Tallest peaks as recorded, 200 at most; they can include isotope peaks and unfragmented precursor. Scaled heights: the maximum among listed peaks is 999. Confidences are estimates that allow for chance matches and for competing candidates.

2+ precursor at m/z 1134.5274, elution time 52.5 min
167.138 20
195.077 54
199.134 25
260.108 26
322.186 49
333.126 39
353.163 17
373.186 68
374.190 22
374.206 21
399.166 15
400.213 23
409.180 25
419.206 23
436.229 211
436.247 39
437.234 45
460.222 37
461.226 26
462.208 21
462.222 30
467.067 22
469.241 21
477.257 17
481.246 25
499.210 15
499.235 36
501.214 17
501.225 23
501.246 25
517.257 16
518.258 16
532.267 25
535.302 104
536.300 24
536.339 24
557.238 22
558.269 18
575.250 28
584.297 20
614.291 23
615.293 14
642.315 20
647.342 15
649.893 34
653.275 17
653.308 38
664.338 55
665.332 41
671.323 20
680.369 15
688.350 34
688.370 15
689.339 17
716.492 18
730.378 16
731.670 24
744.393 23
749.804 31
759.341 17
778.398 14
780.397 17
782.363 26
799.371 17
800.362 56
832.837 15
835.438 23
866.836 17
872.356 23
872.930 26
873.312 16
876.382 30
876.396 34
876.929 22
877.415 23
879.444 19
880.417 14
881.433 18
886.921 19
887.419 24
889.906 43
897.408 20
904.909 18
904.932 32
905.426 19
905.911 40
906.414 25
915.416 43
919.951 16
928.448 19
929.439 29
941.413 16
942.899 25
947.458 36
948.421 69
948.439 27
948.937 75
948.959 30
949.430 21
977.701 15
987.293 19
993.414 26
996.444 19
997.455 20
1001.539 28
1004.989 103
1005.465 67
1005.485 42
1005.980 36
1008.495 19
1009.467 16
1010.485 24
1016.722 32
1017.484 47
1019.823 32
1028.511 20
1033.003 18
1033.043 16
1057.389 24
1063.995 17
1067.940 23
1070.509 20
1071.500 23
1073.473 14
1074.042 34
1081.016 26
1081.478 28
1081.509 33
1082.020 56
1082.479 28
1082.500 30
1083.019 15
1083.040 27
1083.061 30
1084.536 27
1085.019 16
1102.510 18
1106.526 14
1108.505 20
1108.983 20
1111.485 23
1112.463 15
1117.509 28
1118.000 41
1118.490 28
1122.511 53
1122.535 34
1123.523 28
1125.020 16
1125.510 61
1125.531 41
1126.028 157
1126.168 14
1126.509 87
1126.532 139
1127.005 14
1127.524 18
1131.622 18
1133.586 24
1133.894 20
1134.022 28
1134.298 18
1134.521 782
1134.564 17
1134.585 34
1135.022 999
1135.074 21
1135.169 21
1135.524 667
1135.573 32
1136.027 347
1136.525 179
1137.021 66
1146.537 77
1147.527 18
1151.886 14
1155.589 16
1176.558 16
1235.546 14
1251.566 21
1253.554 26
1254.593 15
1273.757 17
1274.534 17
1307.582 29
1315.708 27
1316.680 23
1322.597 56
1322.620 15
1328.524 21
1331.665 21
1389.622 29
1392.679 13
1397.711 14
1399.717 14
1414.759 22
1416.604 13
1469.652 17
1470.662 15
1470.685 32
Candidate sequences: {"[Carbamidomethyl]-AMLSGPGQFAENETNEVNFR": 0.75}
Measured neutral mass: 2267.040 Da
Peaks accounted for: b2 = 260.108 | y2 = 322.186 | b3 = 373.186 | b3 M+1 = 374.190 | y3-NH3 = 419.206 | y3 = 436.229 | y3 M+1 = 437.234 | b4 = 460.222 | b5-H2O = 499.235 | internal PGQFA = 501.246 | y4 = 535.302 | y4 M+1 = 536.300 | b6 = 614.291 | b6 M+1 = 615.293 | b7-H2O = 653.308 | y5 = 664.338 | b7 = 671.323 | y6 = 778.398 | b8-NH3 = 782.363 | b8 = 799.371 | y15++ = 876.396 | y7 = 879.444 | y16++ = 904.909 | b9-H2O = 928.448 | y17++ = 948.421 | y18-NH3++ = 996.444 | y18++ = 1004.989 | y18++ M+1 = 1005.485 | y18++ M+2 = 1005.980 | b10 = 1017.484 | y19++ = 1070.509 | y9 = 1122.511 | y9 M+1 = 1123.523 | precursor-H2O++ = 1125.510 | precursor-NH3++ = 1126.028 | precursor-NH3++ M+1 = 1126.532 | precursor++ = 1134.521 | precursor++ M+1 = 1135.022 | precursor++ M+2 = 1135.524 | precursor++ M+3 = 1136.027 | b11 = 1146.537 | y10 = 1251.566 | y11 = 1322.597 | b13 = 1389.622 | y12 = 1469.652 | y12 M+1 = 1470.662

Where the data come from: Sample organism: Homo sapiens. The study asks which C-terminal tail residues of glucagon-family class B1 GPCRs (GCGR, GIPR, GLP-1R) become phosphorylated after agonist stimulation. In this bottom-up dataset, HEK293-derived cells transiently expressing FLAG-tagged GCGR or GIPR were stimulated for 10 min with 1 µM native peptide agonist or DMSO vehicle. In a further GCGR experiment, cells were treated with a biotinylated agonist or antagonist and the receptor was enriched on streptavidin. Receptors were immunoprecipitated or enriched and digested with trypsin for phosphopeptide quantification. Conditions of this sample: strain: FreeStyle 293-F; material: cells; treatment: biotinylated GCGR antagonist; dose: 1 µM; time: 10 min. Peptides were produced with trypsin as the protease.